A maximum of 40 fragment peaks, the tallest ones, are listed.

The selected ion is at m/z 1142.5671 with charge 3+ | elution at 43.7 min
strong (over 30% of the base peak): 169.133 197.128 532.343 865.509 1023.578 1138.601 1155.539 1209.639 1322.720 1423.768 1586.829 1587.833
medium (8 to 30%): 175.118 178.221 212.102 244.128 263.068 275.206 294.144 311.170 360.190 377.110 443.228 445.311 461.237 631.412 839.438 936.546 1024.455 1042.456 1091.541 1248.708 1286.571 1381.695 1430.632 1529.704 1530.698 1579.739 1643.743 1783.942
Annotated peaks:
ion	m/z
y2	275.206
y4	445.311
y5	532.343
y6	631.412
y8	865.509
y9	936.546
y10	1023.578
y11	1138.601
y12	1209.639
y13	1322.720
y14	1423.768
y15	1586.829
b2	263.068
b3	377.110
b10	1042.456
b11	1155.539
b12	1286.571
b14	1430.632
b15	1529.704
b16	1643.743
b10-H2O	1024.455
b11-CH4SO	1091.541
b16-CH4SO	1579.739
int. PV-CO	169.133
int. PV	197.128
int. NP	212.102
int. GSV	244.128
int. VNP	311.170
int. PVY	360.190
int. PVYT	461.237
b15 13C	1530.698
y15 13C	1587.833
Candidate sequences:
1. DM(ox)NAGSVHTLIMSGVNPVYTLADSASFVSGLKK	99%
PTMs: oxidation on M2 | Error: -6.2 ppm | Matched intensity: 90% | Bond coverage: 20 of 32 | Source protein: 4Fe-4S ferredoxin, iron-sulfur binding domain protein (Fjoh_1635, A5FJF2) | Residues: 395-427 | Taxon: Flavobacterium johnsoniae | Neutral mass: 3424.679 Da | Order not fixed by the main ion series: D1-M2, A4-L10, S13-G14, P17-V18, S26-F27, G30-L31

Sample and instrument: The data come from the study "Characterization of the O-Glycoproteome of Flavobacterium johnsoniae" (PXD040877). Species sampled: Flavobacterium johnsoniae UW101. The sample: strain: UW101; material: soluble fraction; extract: SDS-PAGE gel bands, trypsin digest. The protease used was trypsin. Run on Orbitrap Fusion Lumos.